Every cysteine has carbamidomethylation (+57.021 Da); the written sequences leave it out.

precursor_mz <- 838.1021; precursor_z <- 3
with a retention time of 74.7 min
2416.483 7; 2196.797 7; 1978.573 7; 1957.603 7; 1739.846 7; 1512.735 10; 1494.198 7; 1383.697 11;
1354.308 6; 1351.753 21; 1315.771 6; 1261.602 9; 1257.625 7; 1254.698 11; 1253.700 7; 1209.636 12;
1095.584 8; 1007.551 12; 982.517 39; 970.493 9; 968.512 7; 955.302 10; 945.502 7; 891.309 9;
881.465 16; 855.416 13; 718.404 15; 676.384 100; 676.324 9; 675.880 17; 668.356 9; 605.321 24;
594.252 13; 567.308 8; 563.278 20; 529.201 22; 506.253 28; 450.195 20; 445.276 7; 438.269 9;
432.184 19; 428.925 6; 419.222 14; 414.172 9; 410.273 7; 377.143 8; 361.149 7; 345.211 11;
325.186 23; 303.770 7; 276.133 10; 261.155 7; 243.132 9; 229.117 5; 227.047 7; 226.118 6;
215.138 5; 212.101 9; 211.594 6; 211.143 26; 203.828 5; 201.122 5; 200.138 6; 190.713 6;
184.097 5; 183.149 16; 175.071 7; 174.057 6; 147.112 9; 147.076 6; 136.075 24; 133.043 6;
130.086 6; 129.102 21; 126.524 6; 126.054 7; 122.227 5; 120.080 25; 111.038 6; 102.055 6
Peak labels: 147.112 = y1 +K; 261.155 = y2 +N; 419.222 = y4 +SA; 506.253 = y5 +S; 605.321 = y6 +V; 718.404 = y7 +L; 881.465 = y8 +Y; 982.517 = y9 +T; 1095.584 = y10 +I; 1209.636 = y11 +N; 1383.697 = y13 +SS; 1512.735 = y14 +E; 1739.846 = y16 +NL; 175.071 = b2 +SS; 450.195 = b5 +FGA; 563.278 = b6 +I; 129.102 = y1-18; 130.086 = y1-17; 361.149 = b4-18; 432.184 = b5-18; 147.076 = a2; 276.133 = internal FGA; 325.186 = internal PLN; 438.269 = internal IPLN; 567.308 = internal PLNLE; 102.055 = immonium E; 120.080 = immonium F; 136.075 = immonium Y
Suggested sequence: SSFGAIPLNLESSNITYLVSSANK
Match confidence: very strong, 99%
Formula: C111H178N28O38
Mass error: -0.5 ppm
Bonds covered: 16 of 23
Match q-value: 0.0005
Protein match: Alanine--glyoxylate aminotransferase (LOC116301113, A0A6P8IH56)
Precursor neutral mass: 2511.284 Da
Peptide ends: one end was not made by the enzyme

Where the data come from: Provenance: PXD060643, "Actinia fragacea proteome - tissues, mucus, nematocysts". Sample organism: Actinia fragacea. The protease here was trypsin. These spectra were measured on Q Exactive HF.